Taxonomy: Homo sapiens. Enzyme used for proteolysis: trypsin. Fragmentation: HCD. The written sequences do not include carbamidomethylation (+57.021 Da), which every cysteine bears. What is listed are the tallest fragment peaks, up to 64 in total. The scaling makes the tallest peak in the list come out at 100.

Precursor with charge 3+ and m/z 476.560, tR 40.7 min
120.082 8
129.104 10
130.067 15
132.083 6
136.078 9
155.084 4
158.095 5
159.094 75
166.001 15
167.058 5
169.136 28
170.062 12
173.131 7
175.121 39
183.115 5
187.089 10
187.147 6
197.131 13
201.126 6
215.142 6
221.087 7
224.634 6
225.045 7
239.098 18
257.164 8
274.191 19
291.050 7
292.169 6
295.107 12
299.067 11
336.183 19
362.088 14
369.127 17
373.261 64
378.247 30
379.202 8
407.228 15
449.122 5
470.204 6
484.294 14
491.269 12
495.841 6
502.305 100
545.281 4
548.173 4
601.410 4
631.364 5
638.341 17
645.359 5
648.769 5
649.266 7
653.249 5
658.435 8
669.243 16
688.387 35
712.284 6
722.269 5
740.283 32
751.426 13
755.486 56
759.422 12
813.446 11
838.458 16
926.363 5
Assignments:
y1 +R	175.12
y2 +V	274.19
y3 +V	373.26
y4 +E	502.31
y5 +W	688.39
y6 +A	759.42
y1-NH3	158.10
y2-NH3	257.16
y4-H2O	484.29
y5-NH3(2+)	336.18
imm(Y)	136.08
imm(W)	159.09
Top candidate: [Carbamyl]-KYSSCAWEVVR (highly likely)
Formula: C62H94N18O19S | Explained intensity: 41% | Cleavages seen: 6 of 10 | Protein match: Interferon alpha-8 (IFNA8, P32881) | Taxon: Homo sapiens | Measured neutral mass: 1426.658 Da | Order taken from the database: K1-C5